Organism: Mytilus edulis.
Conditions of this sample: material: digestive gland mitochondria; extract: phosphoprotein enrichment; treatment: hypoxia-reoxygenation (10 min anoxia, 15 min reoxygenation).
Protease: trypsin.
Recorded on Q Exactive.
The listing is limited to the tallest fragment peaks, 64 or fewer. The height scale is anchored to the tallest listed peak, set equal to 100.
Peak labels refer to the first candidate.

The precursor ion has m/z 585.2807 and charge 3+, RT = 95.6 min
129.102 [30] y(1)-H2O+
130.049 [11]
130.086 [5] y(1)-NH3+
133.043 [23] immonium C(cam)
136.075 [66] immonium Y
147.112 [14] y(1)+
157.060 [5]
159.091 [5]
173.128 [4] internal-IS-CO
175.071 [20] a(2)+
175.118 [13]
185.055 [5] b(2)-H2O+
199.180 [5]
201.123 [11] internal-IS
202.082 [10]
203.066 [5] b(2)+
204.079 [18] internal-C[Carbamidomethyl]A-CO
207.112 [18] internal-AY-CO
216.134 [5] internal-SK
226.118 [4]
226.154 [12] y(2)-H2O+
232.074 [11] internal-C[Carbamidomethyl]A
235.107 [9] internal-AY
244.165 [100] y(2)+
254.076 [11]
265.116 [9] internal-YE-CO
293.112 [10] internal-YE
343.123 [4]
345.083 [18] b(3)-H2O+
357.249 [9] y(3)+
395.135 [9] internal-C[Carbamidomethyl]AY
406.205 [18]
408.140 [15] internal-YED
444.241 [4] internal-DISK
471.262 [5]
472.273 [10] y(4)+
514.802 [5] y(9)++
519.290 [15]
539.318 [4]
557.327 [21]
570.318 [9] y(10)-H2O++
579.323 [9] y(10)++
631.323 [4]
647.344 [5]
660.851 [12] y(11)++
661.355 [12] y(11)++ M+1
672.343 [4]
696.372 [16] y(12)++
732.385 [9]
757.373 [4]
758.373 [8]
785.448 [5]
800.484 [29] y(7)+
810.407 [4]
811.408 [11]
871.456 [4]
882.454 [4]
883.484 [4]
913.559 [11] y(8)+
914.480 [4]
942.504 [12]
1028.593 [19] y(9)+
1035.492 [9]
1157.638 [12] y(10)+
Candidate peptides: {"DSC[Carbamidomethyl]AYEDISKLDLPK": "99%"}
Elemental formula: C75H120N18O28S | Calculated mass: 1752.8240 Da | Cleavages seen: 11 of 14 | Organism: Mytilus edulis